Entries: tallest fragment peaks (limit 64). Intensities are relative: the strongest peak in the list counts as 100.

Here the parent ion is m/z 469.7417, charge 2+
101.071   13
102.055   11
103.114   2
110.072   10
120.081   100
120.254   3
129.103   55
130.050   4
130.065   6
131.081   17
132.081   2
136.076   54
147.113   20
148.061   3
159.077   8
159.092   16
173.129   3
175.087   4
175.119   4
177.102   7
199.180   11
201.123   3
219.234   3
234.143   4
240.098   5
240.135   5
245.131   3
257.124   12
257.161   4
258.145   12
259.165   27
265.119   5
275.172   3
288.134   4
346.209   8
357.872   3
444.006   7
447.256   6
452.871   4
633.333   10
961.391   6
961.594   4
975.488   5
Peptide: TGFWTAQK
Probability: 99%
PTMs: none | Error: +3.3 ppm | Precursor neutral mass: 937.469 Da
Fragment ions:
101.071: immonium Q
120.081: immonium F
129.103: y1-18
131.081: a2
147.113: y1
159.077: b2
159.092: immonium W
257.161: y2-18
258.145: y2-17
275.172: y2
288.134: b3-18
346.209: y3
447.256: y4
633.333: y5

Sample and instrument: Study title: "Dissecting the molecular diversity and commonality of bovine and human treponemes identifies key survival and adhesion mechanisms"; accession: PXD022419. Sample details: material: cell pellet. Proteins were cut into peptides with trypsin. Recorded on Q Exactive.